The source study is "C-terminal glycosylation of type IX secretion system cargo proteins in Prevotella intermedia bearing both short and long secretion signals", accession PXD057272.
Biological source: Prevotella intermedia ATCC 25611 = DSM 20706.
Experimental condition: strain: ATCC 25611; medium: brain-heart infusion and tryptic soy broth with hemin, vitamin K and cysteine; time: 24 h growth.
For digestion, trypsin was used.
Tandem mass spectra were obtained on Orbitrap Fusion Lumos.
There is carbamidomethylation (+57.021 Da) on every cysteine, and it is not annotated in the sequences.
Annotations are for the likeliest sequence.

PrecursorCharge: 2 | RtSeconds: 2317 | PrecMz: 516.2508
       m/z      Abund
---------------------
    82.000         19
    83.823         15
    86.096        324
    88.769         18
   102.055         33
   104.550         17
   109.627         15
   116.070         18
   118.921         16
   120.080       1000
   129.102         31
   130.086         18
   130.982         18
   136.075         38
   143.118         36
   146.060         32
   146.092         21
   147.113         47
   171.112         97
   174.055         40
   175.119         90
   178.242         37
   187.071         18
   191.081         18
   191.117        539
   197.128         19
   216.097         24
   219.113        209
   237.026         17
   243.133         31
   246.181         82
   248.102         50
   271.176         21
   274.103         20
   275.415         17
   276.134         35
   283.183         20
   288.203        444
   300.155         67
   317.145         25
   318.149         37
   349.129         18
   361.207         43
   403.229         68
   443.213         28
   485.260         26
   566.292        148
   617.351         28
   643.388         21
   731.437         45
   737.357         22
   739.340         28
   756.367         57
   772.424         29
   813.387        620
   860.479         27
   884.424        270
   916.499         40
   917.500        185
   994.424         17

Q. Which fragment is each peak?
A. 86.096: immonium L/I, 120.080: immonium F, 136.075: immonium Y, 175.119: y1, 191.117: a2, 219.113: b2, 248.102: internal GW[+3.9949], 271.176: y2-17, 276.134: b3, 288.203: y2, 403.229: y3, 566.292: y4, 739.340: y5-17, 756.367: y5, 813.387: y6, 884.424: y7

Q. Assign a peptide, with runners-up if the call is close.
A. FAGW[+3.9949]YDLR
Assignment confidence: fairly confident

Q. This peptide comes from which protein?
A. Glycosyl transferase (CUB97_02280, A0A2M8M7L8), residues 166 to 173; number of other genes with the same peptide: 12.

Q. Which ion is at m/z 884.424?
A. At m/z 884.424: y7, corresponding to the last 7 residues (AGWYDLR), charge 1+.

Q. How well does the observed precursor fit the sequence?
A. theoretical_mz=516.2509; error=-0.2 ppm.